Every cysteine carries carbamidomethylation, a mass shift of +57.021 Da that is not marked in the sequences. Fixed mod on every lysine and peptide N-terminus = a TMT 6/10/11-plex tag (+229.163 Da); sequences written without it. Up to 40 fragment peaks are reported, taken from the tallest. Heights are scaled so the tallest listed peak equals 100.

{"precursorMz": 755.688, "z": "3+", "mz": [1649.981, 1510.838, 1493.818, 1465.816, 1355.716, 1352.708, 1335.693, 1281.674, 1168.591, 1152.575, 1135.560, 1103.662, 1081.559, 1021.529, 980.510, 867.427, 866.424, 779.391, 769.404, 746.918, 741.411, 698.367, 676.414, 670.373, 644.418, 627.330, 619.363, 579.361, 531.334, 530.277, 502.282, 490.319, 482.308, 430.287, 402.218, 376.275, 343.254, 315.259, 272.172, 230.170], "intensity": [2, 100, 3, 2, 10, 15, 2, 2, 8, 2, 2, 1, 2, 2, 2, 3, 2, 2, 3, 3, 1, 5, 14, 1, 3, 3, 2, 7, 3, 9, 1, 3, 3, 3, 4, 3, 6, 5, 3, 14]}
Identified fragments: 272.172: y2 +PR, 482.308: y4 +PL, 579.361: y5 +P, 676.414: y6 +P, 402.218: b2 +GD, 530.277: b3 +Q, 627.330: b4 +P, 698.367: b5 +A, 769.404: b6 +A, 502.282: a3, 670.373: a5, 741.411: a6, 230.170: tag ion
Match: GDQPAASGDSDDDEPPPLPR
Conf.: fairly high, 90%
Modified residues: only the fixed ones
Calculated monoisotopic mass: 2264.0396 Da
Share of listed intensity explained: 26%
Precursor neutral mass: 2264.042 Da
Order not shown by the fragments: G1-D2, S7-E14, P17-L18, P19-R20

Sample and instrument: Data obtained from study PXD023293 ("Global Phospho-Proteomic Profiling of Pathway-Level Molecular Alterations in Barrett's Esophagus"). The material is from Homo sapiens. Recorded for this sample: material: esophageal biopsy; multiplexed: Barrett's esophagus, paired adjacent normal and non-Barrett's control biopsies. Enzyme used for proteolysis: trypsin. The peptides were measured on Q Exactive HF-X. Processing: isotope clusters collapsed and converted to charge 1; other peaks left as measured.